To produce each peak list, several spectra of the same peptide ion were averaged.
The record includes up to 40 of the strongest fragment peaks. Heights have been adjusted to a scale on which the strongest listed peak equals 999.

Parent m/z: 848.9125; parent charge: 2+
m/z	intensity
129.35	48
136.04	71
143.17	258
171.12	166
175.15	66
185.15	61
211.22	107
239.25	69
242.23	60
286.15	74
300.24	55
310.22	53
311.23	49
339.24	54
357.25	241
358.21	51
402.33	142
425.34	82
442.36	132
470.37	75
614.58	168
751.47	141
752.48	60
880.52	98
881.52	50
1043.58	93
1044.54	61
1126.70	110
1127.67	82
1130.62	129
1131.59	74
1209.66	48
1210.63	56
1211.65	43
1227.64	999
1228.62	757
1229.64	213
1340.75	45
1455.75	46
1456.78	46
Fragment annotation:
  175.15 y1
  402.33 y3
  751.47 y6
  880.52 y7
  1043.58 y8
  1130.62 y9
  1227.64 y10
  614.58 y10++
  1340.75 y11
  1455.75 y12
  171.12 b2
  242.23 b3
  357.25 b4
  470.37 b5
  1209.66 y10-H2O
  1210.63 y10-NH3
  339.24 b4-H2O
  143.17 a2
  442.36 a5
  136.04 Imm-Y
  358.21 b4 isotope
  752.48 y6 isotope
  881.52 y7 isotope
  1044.54 y8 isotope
  1131.59 y9 isotope
  1211.65 y10-NH3 isotope
  1228.62 y10 isotope
  1456.78 y12 isotope
Candidate: GIADLPSYESFDLNR
Est. probability: 99%
Calculated monoisotopic mass: 1695.8104 Da | Share of listed intensity explained: 81%

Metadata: The analysed material came from Zea mays. Fragmentation mode: HCD. Fragment tolerance: 0.5 m/z.